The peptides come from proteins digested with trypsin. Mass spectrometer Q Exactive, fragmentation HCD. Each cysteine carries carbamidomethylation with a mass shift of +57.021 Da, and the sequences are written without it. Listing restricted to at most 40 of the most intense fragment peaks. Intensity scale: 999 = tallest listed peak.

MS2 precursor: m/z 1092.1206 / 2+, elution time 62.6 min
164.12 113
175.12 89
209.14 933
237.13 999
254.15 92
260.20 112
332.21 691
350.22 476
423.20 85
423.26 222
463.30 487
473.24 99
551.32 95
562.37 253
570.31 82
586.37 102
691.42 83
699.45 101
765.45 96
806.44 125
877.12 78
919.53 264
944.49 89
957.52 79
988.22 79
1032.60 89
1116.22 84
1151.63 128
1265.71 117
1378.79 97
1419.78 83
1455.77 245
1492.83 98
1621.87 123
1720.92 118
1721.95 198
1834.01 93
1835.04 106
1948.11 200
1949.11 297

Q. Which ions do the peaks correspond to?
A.
237.13: b2
209.14: a2
332.21: b3-H2O
463.30: b4
350.22: b3
919.53: b8
562.37: b5
423.26: y3
1151.63: y10
806.44: b7
1621.87: y14
260.20: y2
1492.83: y13
765.45: y6
551.32: y4
1834.01: y16
1032.60: b9
691.42: b6

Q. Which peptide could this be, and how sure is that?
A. HVLIVEDLIDTGLTLQYLK
ID confidence: 99%
Close rivals: none

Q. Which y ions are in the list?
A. y2, y3, y4, y6, y10, y13, y14 and y16.